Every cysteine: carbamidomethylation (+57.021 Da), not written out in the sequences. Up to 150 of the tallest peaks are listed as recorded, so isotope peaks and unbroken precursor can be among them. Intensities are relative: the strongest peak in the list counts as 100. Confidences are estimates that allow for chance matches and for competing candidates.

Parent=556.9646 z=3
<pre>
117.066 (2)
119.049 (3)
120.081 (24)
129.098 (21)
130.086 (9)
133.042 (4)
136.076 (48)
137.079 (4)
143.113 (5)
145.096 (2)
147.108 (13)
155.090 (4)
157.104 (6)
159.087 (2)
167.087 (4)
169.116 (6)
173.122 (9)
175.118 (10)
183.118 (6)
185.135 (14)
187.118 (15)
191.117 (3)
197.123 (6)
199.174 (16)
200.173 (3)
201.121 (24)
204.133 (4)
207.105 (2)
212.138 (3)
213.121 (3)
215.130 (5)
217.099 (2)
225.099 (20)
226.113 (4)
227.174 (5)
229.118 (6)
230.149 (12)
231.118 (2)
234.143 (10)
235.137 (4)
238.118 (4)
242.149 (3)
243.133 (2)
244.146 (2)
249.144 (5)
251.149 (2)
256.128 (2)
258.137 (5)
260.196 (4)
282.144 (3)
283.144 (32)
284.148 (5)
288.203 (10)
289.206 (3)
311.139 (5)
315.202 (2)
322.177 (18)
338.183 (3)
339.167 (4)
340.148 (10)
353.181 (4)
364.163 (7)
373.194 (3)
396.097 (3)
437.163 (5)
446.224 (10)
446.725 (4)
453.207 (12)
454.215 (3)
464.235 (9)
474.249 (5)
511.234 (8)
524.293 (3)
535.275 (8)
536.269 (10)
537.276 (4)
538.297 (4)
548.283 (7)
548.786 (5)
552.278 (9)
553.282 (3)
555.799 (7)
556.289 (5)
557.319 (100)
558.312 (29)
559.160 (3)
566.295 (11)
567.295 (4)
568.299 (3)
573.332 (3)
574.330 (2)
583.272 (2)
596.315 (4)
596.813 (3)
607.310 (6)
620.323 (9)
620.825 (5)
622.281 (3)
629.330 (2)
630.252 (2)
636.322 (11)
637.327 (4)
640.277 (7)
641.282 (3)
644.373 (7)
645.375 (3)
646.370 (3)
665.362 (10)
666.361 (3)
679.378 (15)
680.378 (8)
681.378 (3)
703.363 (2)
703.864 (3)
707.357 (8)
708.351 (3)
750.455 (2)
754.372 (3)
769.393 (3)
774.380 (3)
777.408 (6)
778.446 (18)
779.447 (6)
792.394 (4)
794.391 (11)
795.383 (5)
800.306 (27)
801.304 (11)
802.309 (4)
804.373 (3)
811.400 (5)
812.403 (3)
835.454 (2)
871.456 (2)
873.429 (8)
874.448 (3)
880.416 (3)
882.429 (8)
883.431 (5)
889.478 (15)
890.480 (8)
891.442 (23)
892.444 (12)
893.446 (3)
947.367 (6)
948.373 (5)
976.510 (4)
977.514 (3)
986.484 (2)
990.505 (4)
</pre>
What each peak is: y2 +SK = 234.143 | y4 +TE = 464.235 | y5 +A = 535.275 | y6 +T = 636.322 | y7 +A = 707.357 | y8 +S = 794.391 | y9 +P = 891.442 | y9²⁺ = 446.224 | y10 +V = 990.505 | b2 +LL = 227.174 | b5 +DSH = 566.295 | b6 +L = 679.378 | b7 +V = 778.446 | y1-NH3 = 130.086 | y9-H2O = 873.429 | y15-H2O²⁺ = 769.393 | b5-H2O = 548.283 | a5 = 538.297 | a7 = 750.455 | internal PSA-H2O = 238.118 | internal PSA = 256.128 | internal SHL = 338.183 | internal LDSH = 453.207 | y9²⁺ 13C = 446.725 | internal LDSH 13C = 454.215 | b5 13C = 567.295 | b5 13C2 = 568.299 | y6 13C = 637.327 | b6 13C = 680.378 | b6 13C2 = 681.378 | b7 13C = 779.447 | y9 13C = 892.444 | y9 13C2 = 893.446
Proposed peptide: LLDSHLVPSATATESK (99%)
Modified residues: none
Molecular formula: C72H121N19O26
Share of listed intensity explained: 22%
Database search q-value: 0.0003
Measured neutral mass: 1667.872 Da

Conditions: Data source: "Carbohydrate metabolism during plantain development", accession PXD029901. Sample from Musa AAB Group. Experimental condition: material: fruit pulp; extract: phenol extraction, ammonium acetate precipitation, tryptic digest. enzyme=trypsin. The measurements were made on Q Exactive.